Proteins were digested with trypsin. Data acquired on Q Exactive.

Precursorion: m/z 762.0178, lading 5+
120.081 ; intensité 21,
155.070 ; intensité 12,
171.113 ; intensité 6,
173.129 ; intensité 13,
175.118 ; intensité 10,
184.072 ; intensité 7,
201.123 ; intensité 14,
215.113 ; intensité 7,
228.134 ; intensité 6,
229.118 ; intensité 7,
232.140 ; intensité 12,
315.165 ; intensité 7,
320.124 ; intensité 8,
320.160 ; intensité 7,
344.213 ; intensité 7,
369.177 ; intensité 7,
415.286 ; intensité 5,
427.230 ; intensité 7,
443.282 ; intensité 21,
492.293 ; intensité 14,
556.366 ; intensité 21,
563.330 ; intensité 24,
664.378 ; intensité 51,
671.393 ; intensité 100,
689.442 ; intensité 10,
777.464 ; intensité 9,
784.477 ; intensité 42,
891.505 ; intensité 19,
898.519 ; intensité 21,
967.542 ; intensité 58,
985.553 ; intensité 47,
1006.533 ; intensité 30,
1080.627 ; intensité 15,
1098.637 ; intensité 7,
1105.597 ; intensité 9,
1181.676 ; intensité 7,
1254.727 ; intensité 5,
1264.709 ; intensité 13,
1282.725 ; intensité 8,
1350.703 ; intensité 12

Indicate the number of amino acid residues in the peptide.
Number of residues: 35.

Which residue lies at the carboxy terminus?
That is arginine (R).

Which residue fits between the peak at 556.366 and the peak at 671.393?
Between the peaks lies a gap of 115.027, matching aspartate (D), for which the residue mass is 115.027.

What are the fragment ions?
immonium F	120.081
int. IG	171.113
int. SL-CO	173.129
y1	175.118
int. SL	201.123
y2-NH3	215.113
int. IN	228.134
int. LD	229.118
y2	232.140
int. INS	315.165
int. GFD	320.124
int. TAF	320.160
b1	344.213
a2	415.286
b2	443.282
y4	492.293
b3	556.366
y5	563.330
y6	664.378
b4	671.393
y7	777.464
b5	784.477
y8	891.505
b6	898.519
b7-H2O	967.542
b7	985.553
y9	1006.533
b8-H2O	1080.627
b8	1098.637
y10	1105.597
b9-H2O	1181.676
b10-H2O	1282.725
y13	1350.703

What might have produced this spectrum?
* [+229.1629]-NVLDINSLTTVGGVIGQGFDILGSTVDNLTAFLGR (confidence 99%)